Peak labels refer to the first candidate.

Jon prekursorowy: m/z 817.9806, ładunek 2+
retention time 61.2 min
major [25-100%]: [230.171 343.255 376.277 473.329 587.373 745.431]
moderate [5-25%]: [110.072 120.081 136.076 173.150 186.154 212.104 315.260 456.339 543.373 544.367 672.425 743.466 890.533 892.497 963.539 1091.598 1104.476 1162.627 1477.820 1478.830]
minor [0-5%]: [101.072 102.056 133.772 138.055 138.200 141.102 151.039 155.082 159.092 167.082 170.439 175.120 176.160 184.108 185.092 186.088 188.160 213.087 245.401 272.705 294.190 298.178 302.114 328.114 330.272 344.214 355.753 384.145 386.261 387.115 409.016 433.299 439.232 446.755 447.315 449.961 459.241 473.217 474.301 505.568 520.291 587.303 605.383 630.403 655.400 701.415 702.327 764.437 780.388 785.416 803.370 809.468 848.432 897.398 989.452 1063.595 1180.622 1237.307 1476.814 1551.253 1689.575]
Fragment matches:
m/z 376.28: y1 +K[TMT6plex]
m/z 473.33: y2 +P
m/z 544.37: y3 +A
m/z 672.43: y4 +Q
m/z 743.47: y5 +A
m/z 890.53: y6 +F
m/z 343.26: b1 +[TMT6plex]-L
m/z 456.34: b2 +L
m/z 543.37: b3 +S
m/z 630.40: b4 +S
m/z 745.43: b5 +D
m/z 892.50: b6 +F
m/z 963.54: b7 +A
m/z 1091.60: b8 +Q
m/z 1162.63: b9 +A
m/z 655.40: y4-NH3
m/z 315.26: a1
m/z 1063.60: a8
m/z 809.47: prec-NH3^2
m/z 101.07: imm Q
m/z 120.08: imm F
m/z 230.17: cleaved tag
Proposed peptide: [TMT6plex]-LLSSDFAQAPK[TMT6plex]
ID confidence: near certain
Competing matches: none in contention
PTMs: a TMT 6/10/11-plex tag on the N-terminus and a TMT 6/10/11-plex tag on K11
Chemical formula: C69[13C]8H125N15[15N]2O21
Monoisotopic mass: 1633.9445 Da
Matched intensity: 64%
Backbone bonds with an ion: 10 of 10

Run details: The sample was obtained from Oreochromis niloticus niloticus. Peptides were produced with trypsin as the protease. Instrument used: Q Exactive. Fragmentation used: HCD.